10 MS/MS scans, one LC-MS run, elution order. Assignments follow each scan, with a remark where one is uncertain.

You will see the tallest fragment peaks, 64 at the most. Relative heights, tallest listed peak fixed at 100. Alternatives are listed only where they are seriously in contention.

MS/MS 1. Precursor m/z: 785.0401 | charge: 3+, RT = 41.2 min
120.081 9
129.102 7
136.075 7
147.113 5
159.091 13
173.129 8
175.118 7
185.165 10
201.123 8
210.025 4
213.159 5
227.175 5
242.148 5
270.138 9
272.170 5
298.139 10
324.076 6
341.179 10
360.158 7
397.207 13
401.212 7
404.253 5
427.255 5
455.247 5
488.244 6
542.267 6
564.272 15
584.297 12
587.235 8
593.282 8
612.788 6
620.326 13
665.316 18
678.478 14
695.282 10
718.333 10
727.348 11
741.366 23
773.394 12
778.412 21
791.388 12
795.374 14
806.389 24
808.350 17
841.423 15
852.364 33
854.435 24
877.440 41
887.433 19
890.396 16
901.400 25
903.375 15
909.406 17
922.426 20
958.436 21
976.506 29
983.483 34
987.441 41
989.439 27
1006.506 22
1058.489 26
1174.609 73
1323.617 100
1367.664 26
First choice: RPGLDMALEM[Oxidation]SELDLTYPER at M+1 (0.90)
Share of listed intensity explained: 19%
Peak annotations:
120.081 9 ?
129.102 7 ?
136.075 7 imm Y
147.113 5 ?
159.091 13 ?
173.129 8 ?
175.118 7 y1
185.165 10 ?
201.123 8 ?
210.025 4 ?
213.159 5 ?
227.175 5 ?
242.148 5 ?
270.138 9 ?
272.170 5 ?
298.139 10 ?
324.076 6 ?
341.179 10 ?
360.158 7 ?
397.207 13 ?
401.212 7 y3
404.253 5 ?
427.255 5 ?
455.247 5 ?
488.244 6 ?
542.267 6 ?
564.272 15 y4
584.297 12 ?
587.235 8 ?
593.282 8 ?
612.788 6 ?
620.326 13 ?
665.316 18 y5
678.478 14 ?
695.282 10 ?
718.333 10 ?
727.348 11 ?
741.366 23 b7
773.394 12 ?
778.412 21 y6
791.388 12 ?
795.374 14 ?
806.389 24 y13^2
808.350 17 ?
841.423 15 ?
852.364 33 ?
854.435 24 b8
877.440 41 ?
887.433 19 ?
890.396 16 ?
901.400 25 ?
903.375 15 ?
909.406 17 ?
922.426 20 ?
958.436 21 ?
976.506 29 ?
983.483 34 b9
987.441 41 ?
989.439 27 ?
1006.506 22 y8
1058.489 26 ?
1174.609 73 ?
1323.617 100 ?
1367.664 26 ?

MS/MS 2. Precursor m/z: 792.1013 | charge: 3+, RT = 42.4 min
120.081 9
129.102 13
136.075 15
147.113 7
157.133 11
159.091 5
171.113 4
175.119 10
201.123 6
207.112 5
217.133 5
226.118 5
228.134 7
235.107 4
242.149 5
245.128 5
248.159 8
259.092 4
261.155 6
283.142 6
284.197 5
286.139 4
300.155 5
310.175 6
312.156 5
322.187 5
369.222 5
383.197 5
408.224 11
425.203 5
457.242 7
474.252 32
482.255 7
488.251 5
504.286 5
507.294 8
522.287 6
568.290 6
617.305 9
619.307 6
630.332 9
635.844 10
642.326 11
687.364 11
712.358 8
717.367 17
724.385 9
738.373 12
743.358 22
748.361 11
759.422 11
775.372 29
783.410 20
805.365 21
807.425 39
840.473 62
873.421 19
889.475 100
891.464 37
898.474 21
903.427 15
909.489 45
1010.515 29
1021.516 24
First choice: ALGNTVAELKEVMKPDVAVFNK at M+1 (0.90)
Share of listed intensity explained: 31%
Peak annotations:
120.081 9 imm F
129.102 13 y1-18
136.075 15 ?
147.113 7 y1
157.133 11 a2
159.091 5 ?
171.113 4 ?
175.119 10 ?
201.123 6 ?
207.112 5 ?
217.133 5 ?
226.118 5 ?
228.134 7 ?
235.107 4 ?
242.149 5 b3
245.128 5 ?
248.159 8 ?
259.092 4 ?
261.155 6 y2
283.142 6 ?
284.197 5 ?
286.139 4 int DVA
300.155 5 int VAE
310.175 6 ?
312.156 5 int PDV
322.187 5 ?
369.222 5 ?
383.197 5 ?
408.224 11 y3
425.203 5 ?
457.242 7 b5
474.252 32 ?
482.255 7 ?
488.251 5 int KEVM
504.286 5 ?
507.294 8 y4
522.287 6 ?
568.290 6 ?
617.305 9 ?
619.307 6 ?
630.332 9 ?
635.844 10 ?
642.326 11 ?
687.364 11 ?
712.358 8 ?
717.367 17 ?
724.385 9 ?
738.373 12 b8-18
743.358 22 ?
748.361 11 ?
759.422 11 ?
775.372 29 ?
783.410 20 ?
805.365 21 ?
807.425 39 ?
840.473 62 ?
873.421 19 ?
889.475 100 y8
891.464 37 ?
898.474 21 b17^2
903.427 15 ?
909.489 45 y16^2
1010.515 29 ?
1021.516 24 ?

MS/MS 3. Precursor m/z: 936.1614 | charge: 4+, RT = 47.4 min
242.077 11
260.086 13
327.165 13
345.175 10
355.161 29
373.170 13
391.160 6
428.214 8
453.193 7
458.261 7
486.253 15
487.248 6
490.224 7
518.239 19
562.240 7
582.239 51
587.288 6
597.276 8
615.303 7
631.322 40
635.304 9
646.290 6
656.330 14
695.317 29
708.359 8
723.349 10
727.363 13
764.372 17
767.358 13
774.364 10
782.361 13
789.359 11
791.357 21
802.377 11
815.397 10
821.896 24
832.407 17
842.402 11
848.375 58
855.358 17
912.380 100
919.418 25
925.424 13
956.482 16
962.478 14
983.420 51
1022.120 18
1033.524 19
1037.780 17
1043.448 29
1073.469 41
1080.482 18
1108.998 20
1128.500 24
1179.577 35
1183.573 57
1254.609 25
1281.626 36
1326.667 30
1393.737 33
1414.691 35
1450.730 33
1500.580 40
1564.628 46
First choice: N[Deamidated]GSIIEPDSKLDWAANLSHQMGYDDAGC[Carbamidomethyl]IEMM[Oxidation]R (0.50); N[Deamidated]GSIIEPDSKLDWAANLSHQMGYDDAGC[Carbamidomethyl]IEM[Oxidation]MR (0.40)
These differ only in where the modification sits.
Peak annotations (first sequence):
242.077 11 b3-18
260.086 13 b3
327.165 13 ?
345.175 10 a4
355.161 29 b4-18
373.170 13 b4
391.160 6 ?
428.214 8 int PDSK
453.193 7 y3
458.261 7 a5
486.253 15 b5
487.248 6 ?
490.224 7 ?
518.239 19 y4-64
562.240 7 ?
582.239 51 y4
587.288 6 ?
597.276 8 ?
615.303 7 b6
631.322 40 y5-64
635.304 9 ?
646.290 6 ?
656.330 14 int PDSKLD
695.317 29 y5
708.359 8 ?
723.349 10 ?
727.363 13 ?
764.372 17 b14^2
767.358 13 ?
774.364 10 ?
782.361 13 ?
789.359 11 b22^3
791.357 21 y6-64
802.377 11 ?
815.397 10 ?
821.896 24 ?
832.407 17 ?
842.402 11 ?
848.375 58 y7-64
855.358 17 y6
912.380 100 y7
919.418 25 y8-64
925.424 13 ?
956.482 16 ?
962.478 14 ?
983.420 51 y8
1022.120 18 ?
1033.524 19 ?
1037.780 17 ?
1043.448 29 ?
1073.469 41 ?
1080.482 18 ?
1108.998 20 ?
1128.500 24 ?
1179.577 35 ?
1183.573 57 b22^2
1254.609 25 ?
1281.626 36 ?
1326.667 30 ?
1393.737 33 ?
1414.691 35 ?
1450.730 33 ?
1500.580 40 ?
1564.628 46 ?

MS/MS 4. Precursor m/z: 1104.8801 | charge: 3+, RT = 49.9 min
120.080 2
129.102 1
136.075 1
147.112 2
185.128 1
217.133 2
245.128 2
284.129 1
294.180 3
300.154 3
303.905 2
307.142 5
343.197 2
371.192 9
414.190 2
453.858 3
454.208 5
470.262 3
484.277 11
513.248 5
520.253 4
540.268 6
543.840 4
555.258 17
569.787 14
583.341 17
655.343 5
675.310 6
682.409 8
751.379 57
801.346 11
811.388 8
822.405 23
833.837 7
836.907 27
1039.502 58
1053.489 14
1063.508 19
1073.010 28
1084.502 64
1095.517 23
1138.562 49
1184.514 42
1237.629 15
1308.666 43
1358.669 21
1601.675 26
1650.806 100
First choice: ADLALVVADKPATAAGTFTTN[Deamidated]VMC[Carbamidomethyl]AAPVTFC[Carbamidomethyl]K (0.65); ADLALVVADKPATAAGTFTTNVMC[Carbamidomethyl]AAPVTFC[Carbamidomethyl]K at M+1 (0.25)
Deamidation and a 13C precursor both add about 1 Da.
Peak annotations (first sequence):
120.080 2 imm F
129.102 1 y1-18
136.075 1 ?
147.112 2 y1
185.128 1 ?
217.133 2 ?
245.128 2 ?
284.129 1 ?
294.180 3 ?
300.154 3 b3
303.905 2 ?
307.142 5 y2
343.197 2 a4
371.192 9 b4
414.190 2 ?
453.858 3 ?
454.208 5 y3
470.262 3 ?
484.277 11 b5
513.248 5 ?
520.253 4 ?
540.268 6 ?
543.840 4 ?
555.258 17 y4
569.787 14 ?
583.341 17 b6
655.343 5 ?
675.310 6 ?
682.409 8 b7
751.379 57 y6
801.346 11 ?
811.388 8 ?
822.405 23 y7
833.837 7 ?
836.907 27 ?
1039.502 58 ?
1053.489 14 y9
1063.508 19 ?
1073.010 28 ?
1084.502 64 ?
1095.517 23 ?
1138.562 49 ?
1184.514 42 y10
1237.629 15 ?
1308.666 43 ?
1358.669 21 ?
1601.675 26 ?
1650.806 100 ?

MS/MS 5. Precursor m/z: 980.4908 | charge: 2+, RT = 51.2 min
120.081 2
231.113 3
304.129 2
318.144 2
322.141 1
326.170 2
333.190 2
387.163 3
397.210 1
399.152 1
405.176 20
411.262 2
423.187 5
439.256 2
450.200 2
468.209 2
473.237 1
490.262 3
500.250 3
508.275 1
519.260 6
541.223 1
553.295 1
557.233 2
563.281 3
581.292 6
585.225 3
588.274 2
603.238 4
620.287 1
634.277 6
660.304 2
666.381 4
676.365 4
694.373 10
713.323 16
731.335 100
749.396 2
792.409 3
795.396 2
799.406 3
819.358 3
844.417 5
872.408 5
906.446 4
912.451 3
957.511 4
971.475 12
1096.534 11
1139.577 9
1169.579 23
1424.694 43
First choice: SSFTIPSAPDLIPN[Deamidated]GEWK (0.99)
Share of listed intensity explained: 73%
Peak annotations:
120.081 2 imm F
231.113 3 ?
304.129 2 b3-18
318.144 2 ?
322.141 1 b3
326.170 2 int PDL
333.190 2 y2
387.163 3 ?
397.210 1 int APDL
399.152 1 int PN[Deamidated]GE
405.176 20 b4-18
411.262 2 ?
423.187 5 b4
439.256 2 int PDLI
450.200 2 ?
468.209 2 int PSAPD
473.237 1 ?
490.262 3 ?
500.250 3 ?
508.275 1 ?
519.260 6 y4
541.223 1 ?
553.295 1 ?
557.233 2 ?
563.281 3 ?
581.292 6 int PSAPDL
585.225 3 int PN[Deamidated]GEW
588.274 2 ?
603.238 4 ?
620.287 1 ?
634.277 6 y5
660.304 2 ?
666.381 4 ?
676.365 4 ?
694.373 10 ?
713.323 16 y6-18
731.335 100 y6
749.396 2 ?
792.409 3 ?
795.396 2 ?
799.406 3 ?
819.358 3 ?
844.417 5 y7
872.408 5 ?
906.446 4 ?
912.451 3 ?
957.511 4 y8
971.475 12 precursor-18^2
1096.534 11 ?
1139.577 9 ?
1169.579 23 y10
1424.694 43 y13

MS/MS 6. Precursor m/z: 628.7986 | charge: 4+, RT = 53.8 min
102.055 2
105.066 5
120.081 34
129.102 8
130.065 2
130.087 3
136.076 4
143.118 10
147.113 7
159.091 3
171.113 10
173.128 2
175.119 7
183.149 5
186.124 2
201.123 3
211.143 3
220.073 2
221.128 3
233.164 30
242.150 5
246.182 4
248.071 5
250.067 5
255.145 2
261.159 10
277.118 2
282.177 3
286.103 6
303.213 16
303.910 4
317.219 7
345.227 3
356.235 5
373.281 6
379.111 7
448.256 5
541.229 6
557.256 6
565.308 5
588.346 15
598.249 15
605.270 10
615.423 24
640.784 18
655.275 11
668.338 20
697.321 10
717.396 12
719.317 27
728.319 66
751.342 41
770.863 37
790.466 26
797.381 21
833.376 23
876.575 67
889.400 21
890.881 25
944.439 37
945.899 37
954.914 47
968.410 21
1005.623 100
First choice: FLASGKQDEVLDNIFEGYMAVK and a calcium ion in place of two protons (+37.947 Da), position not fixed by the fragments (0.90)
Peak annotations:
102.055 2 imm E
105.066 5 ?
120.081 34 imm F
129.102 8 y1-18
130.065 2 ?
130.087 3 y1-17
136.076 4 imm Y
143.118 10 int AV-28
147.113 7 y1
159.091 3 ?
171.113 10 int AV
173.128 2 ?
175.119 7 ?
183.149 5 ?
186.124 2 int GK
201.123 3 ?
211.143 3 ?
220.073 2 ?
221.128 3 ?
233.164 30 a2
242.150 5 ?
246.182 4 y2
248.071 5 ?
250.067 5 ?
255.145 2 ?
261.159 10 b2
277.118 2 int FE
282.177 3 ?
286.103 6 ?
303.213 16 ?
303.910 4 ?
317.219 7 y3
345.227 3 ?
356.235 5 ?
373.281 6 ?
379.111 7 ?
448.256 5 y4
541.229 6 ?
557.256 6 ?
565.308 5 ?
588.346 15 ?
598.249 15 ?
605.270 10 ?
615.423 24 ?
640.784 18 ?
655.275 11 ?
668.338 20 y6
697.321 10 ?
717.396 12 ?
719.317 27 y12^2
728.319 66 b13^2
751.342 41 y20^3
770.863 37 ?
790.466 26 ?
797.381 21 y7
833.376 23 y14^2
876.575 67 ?
889.400 21 ?
890.881 25 y15^2
944.439 37 y8
945.899 37 y16-18^2
954.914 47 y16^2
968.410 21 ?
1005.623 100 ?

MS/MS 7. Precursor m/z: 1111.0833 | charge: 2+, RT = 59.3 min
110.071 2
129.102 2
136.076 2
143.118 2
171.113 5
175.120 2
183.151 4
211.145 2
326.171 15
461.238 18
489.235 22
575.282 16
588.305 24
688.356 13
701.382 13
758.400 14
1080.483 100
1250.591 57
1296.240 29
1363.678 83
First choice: AVVPIDYVLGIGGYDINNAEK at M+1 (0.90)
Share of listed intensity explained: 80%
Peak annotations:
110.071 2 ?
129.102 2 y1-18
136.076 2 imm Y
143.118 2 a2
171.113 5 b2
175.120 2 ?
183.151 4 ?
211.145 2 ?
326.171 15 int PID
461.238 18 y4
489.235 22 ?
575.282 16 y5
588.305 24 ?
688.356 13 y6
701.382 13 int PIDYVL
758.400 14 b7
1080.483 100 y10
1250.591 57 y12
1296.240 29 ?
1363.678 83 y13

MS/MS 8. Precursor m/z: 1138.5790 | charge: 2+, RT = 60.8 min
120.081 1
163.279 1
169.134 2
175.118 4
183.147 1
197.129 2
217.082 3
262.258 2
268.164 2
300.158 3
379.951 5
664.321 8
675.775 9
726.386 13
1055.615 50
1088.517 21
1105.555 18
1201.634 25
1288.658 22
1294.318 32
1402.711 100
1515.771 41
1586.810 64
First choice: SEFAGPVALNSLQYAGTFFVR at M+2 (0.90)
Share of listed intensity explained: 65%
Peak annotations:
120.081 1 imm F
163.279 1 ?
169.134 2 int PV-28
175.118 4 y1
183.147 1 ?
197.129 2 int PV
217.082 3 b2
262.258 2 ?
268.164 2 int PVA
300.158 3 ?
379.951 5 ?
664.321 8 ?
675.775 9 ?
726.386 13 y6
1055.615 50 ?
1088.517 21 ?
1105.555 18 ?
1201.634 25 y10
1288.658 22 y11
1294.318 32 ?
1402.711 100 y12
1515.771 41 y13
1586.810 64 y14

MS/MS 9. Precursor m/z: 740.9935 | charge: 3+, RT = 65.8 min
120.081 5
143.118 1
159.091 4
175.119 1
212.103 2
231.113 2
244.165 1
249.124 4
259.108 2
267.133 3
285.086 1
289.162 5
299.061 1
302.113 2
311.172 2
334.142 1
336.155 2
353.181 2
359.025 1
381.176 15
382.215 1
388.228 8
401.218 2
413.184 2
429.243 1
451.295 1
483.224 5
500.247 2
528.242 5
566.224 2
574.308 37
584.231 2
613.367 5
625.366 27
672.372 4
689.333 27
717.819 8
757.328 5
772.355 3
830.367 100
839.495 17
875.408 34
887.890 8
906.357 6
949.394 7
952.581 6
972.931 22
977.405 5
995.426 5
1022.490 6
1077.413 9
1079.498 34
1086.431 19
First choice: EFGIDPENAFGFWDWVGGR, carrying a sodium ion in place of a proton (+21.982 Da) at an undetermined site (0.90)
Peak annotations:
120.081 5 imm F
143.118 1 ?
159.091 4 imm W
175.119 1 y1
212.103 2 ?
231.113 2 ?
244.165 1 ?
249.124 4 a2
259.108 2 b2-18
267.133 3 ?
285.086 1 ?
289.162 5 y3
299.061 1 ?
302.113 2 int WD
311.172 2 ?
334.142 1 b3
336.155 2 ?
353.181 2 ?
359.025 1 ?
381.176 15 ?
382.215 1 ?
388.228 8 y4
401.218 2 ?
413.184 2 ?
429.243 1 ?
451.295 1 ?
483.224 5 ?
500.247 2 ?
528.242 5 ?
566.224 2 b5-18
574.308 37 y5
584.231 2 b5
613.367 5 ?
625.366 27 ?
672.372 4 ?
689.333 27 y6
717.819 8 ?
757.328 5 ?
772.355 3 ?
830.367 100 ?
839.495 17 ?
875.408 34 y7
887.890 8 y15^2
906.357 6 b8-18
949.394 7 ?
952.581 6 ?
972.931 22 y17^2
977.405 5 b9-18
995.426 5 b9
1022.490 6 y8
1077.413 9 ?
1079.498 34 y9
1086.431 19 ?

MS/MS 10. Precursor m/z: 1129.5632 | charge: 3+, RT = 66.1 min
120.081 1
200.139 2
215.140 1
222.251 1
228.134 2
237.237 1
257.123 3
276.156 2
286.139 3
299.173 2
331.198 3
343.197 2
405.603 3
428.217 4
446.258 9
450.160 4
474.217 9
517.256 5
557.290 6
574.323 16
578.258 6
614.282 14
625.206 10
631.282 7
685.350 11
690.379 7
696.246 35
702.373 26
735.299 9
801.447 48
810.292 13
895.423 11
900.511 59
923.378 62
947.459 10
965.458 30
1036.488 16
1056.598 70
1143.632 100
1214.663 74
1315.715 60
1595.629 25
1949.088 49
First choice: TSGLDC[Trioxidation]ANISFTTTEINAALTASGVVVQQGLEK (0.40)
Peak annotations:
120.081 1 imm F
200.139 2 int NI-28
215.140 1 ?
222.251 1 ?
228.134 2 int NI
237.237 1 ?
257.123 3 int QQ
276.156 2 y2
286.139 3 int GLD
299.173 2 ?
331.198 3 ?
343.197 2 int SGVV
405.603 3 ?
428.217 4 ?
446.258 9 y4
450.160 4 int C[Trioxidation]ANI
474.217 9 b5
517.256 5 ?
557.290 6 y5-17
574.323 16 y5
578.258 6 ?
614.282 14 ?
625.206 10 b6
631.282 7 ?
685.350 11 y6-17
690.379 7 ?
696.246 35 b7
702.373 26 y6
735.299 9 ?
801.447 48 y7
810.292 13 b8
895.423 11 ?
900.511 59 y8
923.378 62 b9
947.459 10 ?
965.458 30 ?
1036.488 16 ?
1056.598 70 y10
1143.632 100 y11
1214.663 74 y12
1315.715 60 y13
1595.629 25 ?
1949.088 49 ?

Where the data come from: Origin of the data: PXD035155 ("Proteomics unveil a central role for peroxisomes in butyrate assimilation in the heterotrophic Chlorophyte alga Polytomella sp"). The sample comes from Polytomella sp. SAG 198.80. The study asks which metabolic pathways let the non-photosynthetic green alga Polytomella sp. assimilate butyrate, a volatile fatty acid found in dark fermentation effluents. Cells were grown on acetate or butyrate at 1 gC/L, sampled in exponential phase and compared by label-free quantitative proteomics, with three biological replicates per carbon source. Sample details: strain: SAG 198.80; material: cells; medium: HBP medium with butyrate (1 gC/L); time: exponential growth phase. The protein sample was treated with trypsin for digestion. MS used: Q Exactive HF.